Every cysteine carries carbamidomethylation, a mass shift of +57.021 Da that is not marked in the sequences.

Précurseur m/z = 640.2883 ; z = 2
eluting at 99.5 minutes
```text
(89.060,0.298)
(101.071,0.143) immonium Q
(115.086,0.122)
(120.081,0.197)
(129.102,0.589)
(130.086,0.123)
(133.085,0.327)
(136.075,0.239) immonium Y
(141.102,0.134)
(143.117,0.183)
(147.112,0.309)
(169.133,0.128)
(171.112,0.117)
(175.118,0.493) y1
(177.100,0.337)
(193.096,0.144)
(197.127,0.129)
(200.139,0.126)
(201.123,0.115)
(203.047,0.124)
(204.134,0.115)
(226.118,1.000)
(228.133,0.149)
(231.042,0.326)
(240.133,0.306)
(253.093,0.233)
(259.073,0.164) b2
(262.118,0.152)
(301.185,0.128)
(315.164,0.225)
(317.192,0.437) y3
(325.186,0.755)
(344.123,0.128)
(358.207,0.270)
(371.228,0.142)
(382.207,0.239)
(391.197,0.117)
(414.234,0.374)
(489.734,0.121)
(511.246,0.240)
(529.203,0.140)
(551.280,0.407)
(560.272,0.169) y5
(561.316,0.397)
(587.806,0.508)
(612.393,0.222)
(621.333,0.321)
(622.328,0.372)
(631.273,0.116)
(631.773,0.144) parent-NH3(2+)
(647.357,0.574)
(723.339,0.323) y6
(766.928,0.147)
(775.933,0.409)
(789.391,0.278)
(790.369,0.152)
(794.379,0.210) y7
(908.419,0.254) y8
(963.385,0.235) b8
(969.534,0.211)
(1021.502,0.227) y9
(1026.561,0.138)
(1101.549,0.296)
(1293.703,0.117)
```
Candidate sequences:
1) M(+15.99)E(-18.01)LNAYQDAAR	high, 90%
Molecular formula: C53H82N16O19S
Theoretical neutral mass: 1278.5663 Da
Intensity explained: 19%
Backbone bonds with an ion: 7 of 10
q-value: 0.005
Neutral mass: 1278.562 Da
Order not fixed by the main ion series: M1-E2, Q7-D8

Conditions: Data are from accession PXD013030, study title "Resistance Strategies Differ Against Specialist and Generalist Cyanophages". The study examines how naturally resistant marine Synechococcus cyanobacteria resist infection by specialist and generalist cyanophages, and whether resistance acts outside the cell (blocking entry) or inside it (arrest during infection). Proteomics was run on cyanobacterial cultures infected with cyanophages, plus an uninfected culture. Recorded for this sample: organism: Synechococcus; treatment: cyanophage infection. The enzyme used for digestion was trypsin. Setup: Q Exactive, HCD.